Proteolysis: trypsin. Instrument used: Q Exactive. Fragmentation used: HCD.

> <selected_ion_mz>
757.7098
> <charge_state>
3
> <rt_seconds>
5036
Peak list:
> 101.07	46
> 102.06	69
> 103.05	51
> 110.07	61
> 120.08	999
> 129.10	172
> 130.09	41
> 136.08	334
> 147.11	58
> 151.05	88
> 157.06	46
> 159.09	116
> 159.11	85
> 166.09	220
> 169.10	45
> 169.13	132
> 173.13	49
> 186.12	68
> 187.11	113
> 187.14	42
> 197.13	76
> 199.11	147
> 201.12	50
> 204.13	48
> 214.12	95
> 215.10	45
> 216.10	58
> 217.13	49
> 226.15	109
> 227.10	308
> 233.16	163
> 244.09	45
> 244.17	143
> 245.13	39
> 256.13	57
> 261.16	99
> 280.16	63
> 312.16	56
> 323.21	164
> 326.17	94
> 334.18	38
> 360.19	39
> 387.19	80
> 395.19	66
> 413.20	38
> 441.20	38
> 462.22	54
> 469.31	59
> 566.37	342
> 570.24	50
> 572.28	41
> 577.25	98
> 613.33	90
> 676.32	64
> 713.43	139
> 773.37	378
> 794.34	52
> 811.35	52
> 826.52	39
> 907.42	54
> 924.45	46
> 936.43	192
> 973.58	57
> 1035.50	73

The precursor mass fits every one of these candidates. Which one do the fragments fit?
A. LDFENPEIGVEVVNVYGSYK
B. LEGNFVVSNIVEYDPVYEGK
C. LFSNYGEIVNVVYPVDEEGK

LFSNYGEIVNVVYPVDEEGK (C). b and y ions that find a matching peak: 2 for A, 2 for B and 12 for C.

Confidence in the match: very strong
Assigned peaks: 120.08 -> Imm-F, 773.37 -> y7, 136.08 -> Imm-Y, 936.43 -> y8, 129.10 -> y1-H2O, 233.16 -> a2, 169.13 -> int. PV-CO, 187.11 -> y2-NH3, 261.16 -> b2, 577.25 -> y5, 214.12 -> int. VN, 387.19 -> y7 2+, 197.13 -> int. PV, 1035.50 -> y9, 102.06 -> Imm-E, 186.12 -> y2-H2O, 676.32 -> y6, 147.11 -> y1, 312.16 -> int. PVD, 907.42 -> b8-NH3, 462.22 -> y4, 811.35 -> b7, 794.34 -> b7-NH3, 570.24 -> int. PVDEE, 204.13 -> y2, 924.45 -> b8, 215.10 -> int. VD, 130.09 -> y1-NH3, 360.19 -> int. VYP, 441.20 -> int. PVDE